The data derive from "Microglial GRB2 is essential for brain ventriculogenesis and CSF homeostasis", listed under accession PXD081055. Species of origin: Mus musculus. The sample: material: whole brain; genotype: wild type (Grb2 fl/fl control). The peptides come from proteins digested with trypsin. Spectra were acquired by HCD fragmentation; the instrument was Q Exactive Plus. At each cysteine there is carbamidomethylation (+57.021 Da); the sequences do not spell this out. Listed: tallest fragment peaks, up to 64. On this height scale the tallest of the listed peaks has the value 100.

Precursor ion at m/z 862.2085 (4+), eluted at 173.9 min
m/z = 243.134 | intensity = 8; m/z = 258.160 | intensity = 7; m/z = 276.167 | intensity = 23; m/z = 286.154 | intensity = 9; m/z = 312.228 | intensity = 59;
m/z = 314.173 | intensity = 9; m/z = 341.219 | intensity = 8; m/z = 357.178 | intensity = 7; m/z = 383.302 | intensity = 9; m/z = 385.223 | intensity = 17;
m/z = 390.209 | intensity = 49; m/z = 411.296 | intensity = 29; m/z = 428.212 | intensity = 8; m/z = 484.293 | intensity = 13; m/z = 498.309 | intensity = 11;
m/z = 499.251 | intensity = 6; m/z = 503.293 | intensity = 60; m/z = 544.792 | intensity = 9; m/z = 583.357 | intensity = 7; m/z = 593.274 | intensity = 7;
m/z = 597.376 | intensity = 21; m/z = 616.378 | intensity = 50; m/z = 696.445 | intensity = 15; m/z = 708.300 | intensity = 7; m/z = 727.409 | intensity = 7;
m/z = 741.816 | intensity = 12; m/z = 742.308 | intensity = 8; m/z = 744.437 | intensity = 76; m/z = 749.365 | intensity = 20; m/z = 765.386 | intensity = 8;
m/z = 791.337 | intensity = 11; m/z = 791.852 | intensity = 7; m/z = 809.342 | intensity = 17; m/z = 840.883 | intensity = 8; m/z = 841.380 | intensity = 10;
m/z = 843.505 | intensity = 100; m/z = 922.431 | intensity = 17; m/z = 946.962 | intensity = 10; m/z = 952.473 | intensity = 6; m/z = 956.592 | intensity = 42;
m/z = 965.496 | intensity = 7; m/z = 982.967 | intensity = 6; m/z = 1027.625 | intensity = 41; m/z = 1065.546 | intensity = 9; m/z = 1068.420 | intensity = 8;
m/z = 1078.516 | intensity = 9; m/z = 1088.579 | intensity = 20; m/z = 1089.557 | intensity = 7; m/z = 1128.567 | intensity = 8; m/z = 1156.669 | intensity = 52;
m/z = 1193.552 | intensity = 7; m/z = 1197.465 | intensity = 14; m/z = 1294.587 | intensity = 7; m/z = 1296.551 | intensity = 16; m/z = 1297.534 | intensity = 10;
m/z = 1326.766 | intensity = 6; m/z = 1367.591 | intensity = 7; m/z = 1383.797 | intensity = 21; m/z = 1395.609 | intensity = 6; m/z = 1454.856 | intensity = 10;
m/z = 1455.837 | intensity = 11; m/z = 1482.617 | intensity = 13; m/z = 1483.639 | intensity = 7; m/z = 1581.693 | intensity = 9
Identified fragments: y2 +TR (276.167), y3 +N (390.209), y4 +I (503.293), y5 +L (616.378), y6 +Q (744.437), y7 +V (843.505), y8 +I (956.592), y9 +A (1027.625), y10 +E (1156.669), y12 +GI (1326.766), y13 +G (1383.797), b3 +VIV (312.228), b4 +V (411.296), b5 +W (597.376), b6 +V (696.445), b17^2+ (946.962), y6-NH3 (727.409), a4 (383.302), int. IE (243.134), int. VW-CO (258.160), int. VW (286.154), int. IEA (314.173), int. IVQ (341.219), int. EVAG (357.178), int. VVW (385.223), int. VVWV (484.293), int. IVVW (498.309)
ID: VIVVWVGTNNHENTAEEVAGGIEAIVQLINTR (very high, 99%)
PTMs: none
Chemical formula: C151H245N43O49
Monoisotopic mass: 3444.8001 Da
Error: +1.4 ppm
Protein match: Platelet-activating factor acetylhydrolase IB subunit alpha2 (Pafah1b2, Q61206)
Organism: Mus musculus
Observed mass: 3444.805 Da
Order taken from the database: V1-V3, G7-E17, V18-A19, G21-I22, T31-R32